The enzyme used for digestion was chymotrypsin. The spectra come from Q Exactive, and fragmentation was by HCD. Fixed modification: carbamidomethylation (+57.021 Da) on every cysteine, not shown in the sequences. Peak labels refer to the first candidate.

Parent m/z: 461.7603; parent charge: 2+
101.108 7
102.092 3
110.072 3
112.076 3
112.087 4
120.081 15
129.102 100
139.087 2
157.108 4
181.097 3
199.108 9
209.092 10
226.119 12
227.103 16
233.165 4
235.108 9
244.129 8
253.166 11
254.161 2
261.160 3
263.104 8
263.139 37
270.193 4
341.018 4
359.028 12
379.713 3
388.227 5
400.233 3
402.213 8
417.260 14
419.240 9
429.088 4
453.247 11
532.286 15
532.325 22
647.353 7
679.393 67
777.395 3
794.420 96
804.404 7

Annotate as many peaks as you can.
263.14 (y2 +PF), 419.24 (y3 +R), 532.33 (y4 +L), 679.39 (y5 +F), 794.42 (y6 +D), 244.13 (b2 +KD), 402.21 (y3-NH3), 777.40 (y6-NH3), 226.12 (b2-H2O), 227.10 (b2-NH3), 101.11 (a1), 453.25 (prec-NH3++), 233.17 (internal-FL-CO), 235.11 (internal-DF-CO), 254.16 (internal-RP), 261.16 (internal-FL), 263.10 (internal-DF), 270.19 (internal-LR), 417.26 (internal-FLR), 532.29 (internal-DFLR), 112.09 (R-NH3 immonium), 120.08 (F immonium)

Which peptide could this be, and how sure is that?
KDFLRPF
Match probability: 99%
Lower-ranked matches: -

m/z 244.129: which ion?
The ion b2 accounts for m/z 244.129: the first 2 residues (KD), charge 1+.

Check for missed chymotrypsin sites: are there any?
The peptide has 2, after F3 and L4.